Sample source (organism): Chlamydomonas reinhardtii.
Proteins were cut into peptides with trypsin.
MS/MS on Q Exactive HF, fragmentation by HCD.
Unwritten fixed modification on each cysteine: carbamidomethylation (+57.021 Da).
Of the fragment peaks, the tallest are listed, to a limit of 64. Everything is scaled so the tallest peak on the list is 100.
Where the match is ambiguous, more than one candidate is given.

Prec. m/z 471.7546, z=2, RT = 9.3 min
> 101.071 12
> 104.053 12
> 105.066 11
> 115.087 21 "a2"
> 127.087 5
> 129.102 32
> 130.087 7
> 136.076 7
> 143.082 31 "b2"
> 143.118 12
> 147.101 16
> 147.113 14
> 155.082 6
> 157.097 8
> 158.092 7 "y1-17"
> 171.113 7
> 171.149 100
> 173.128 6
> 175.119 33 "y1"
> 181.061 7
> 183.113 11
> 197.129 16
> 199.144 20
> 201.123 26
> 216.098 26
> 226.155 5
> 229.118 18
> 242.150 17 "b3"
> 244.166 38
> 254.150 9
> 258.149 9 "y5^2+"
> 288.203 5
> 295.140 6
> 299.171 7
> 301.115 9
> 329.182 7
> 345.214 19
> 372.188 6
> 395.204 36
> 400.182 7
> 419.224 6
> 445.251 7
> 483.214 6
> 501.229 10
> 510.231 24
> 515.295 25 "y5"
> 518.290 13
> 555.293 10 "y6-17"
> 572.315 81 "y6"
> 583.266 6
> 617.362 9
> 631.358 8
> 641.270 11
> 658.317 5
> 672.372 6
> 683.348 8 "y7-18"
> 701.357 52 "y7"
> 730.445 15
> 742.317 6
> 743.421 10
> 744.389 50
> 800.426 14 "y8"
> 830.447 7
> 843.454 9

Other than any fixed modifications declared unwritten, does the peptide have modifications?
No.

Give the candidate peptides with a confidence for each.
AAVEGPGSVR - near certain, 99%
Apparently also in the isolation window: KCPGGTATMDGYR (3+), giving y3 (395.204); y4 (510.231); y5 (641.270); y6 (742.317)